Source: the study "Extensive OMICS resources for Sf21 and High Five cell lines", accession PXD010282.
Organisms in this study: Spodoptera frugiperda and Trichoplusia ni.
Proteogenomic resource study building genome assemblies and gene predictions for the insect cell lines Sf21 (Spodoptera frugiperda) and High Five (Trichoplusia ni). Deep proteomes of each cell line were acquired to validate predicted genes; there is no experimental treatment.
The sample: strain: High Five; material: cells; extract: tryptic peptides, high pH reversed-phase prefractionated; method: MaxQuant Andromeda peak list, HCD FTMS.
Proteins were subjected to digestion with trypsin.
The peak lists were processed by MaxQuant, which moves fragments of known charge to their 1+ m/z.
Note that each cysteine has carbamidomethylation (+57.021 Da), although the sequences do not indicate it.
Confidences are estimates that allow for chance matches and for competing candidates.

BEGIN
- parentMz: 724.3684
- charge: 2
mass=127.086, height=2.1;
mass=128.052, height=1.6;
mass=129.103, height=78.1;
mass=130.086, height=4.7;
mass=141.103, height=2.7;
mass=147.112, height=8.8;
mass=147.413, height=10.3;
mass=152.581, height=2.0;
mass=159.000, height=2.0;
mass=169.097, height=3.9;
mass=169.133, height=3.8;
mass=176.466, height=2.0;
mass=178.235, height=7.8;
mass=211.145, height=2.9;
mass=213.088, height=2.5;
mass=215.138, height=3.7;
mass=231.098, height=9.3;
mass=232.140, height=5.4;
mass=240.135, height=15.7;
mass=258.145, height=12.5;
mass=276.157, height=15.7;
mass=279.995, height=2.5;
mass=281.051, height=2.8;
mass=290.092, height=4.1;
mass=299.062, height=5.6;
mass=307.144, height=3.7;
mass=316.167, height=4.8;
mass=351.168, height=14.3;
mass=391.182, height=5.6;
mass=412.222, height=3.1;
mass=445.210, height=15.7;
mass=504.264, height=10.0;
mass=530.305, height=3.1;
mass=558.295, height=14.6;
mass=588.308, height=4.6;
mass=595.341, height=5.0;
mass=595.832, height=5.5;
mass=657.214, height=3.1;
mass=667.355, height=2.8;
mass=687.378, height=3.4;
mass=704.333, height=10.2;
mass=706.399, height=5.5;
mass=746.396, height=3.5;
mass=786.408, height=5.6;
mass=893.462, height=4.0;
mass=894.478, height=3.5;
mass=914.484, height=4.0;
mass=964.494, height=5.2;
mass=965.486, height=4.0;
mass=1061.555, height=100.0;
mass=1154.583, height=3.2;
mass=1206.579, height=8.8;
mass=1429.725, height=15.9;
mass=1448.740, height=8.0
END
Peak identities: 129.103 y1-H2O | 130.086 y1-NH3 | 147.112 y1 | 231.098 a2 | 258.145 y2-H2O | 276.157 y2 | 316.167 internal PAF | 391.182 y3 | 445.210 internal PAFE | 504.264 y4 | 558.295 internal PAFEI | 746.396 y6 | 893.462 y7 | 964.494 y8 | 1061.555 y9 | 1154.583 b10-H2O
Proposed peptide: EEKPAFEIIDEK (0.99)
Chemical formula: C65H102N14O23; Theoretical neutral mass: 1446.7242 Da; Error: -1.4 ppm; Bond coverage: 8 of 11; Order not shown by the fragments: E1-K3, E7-I8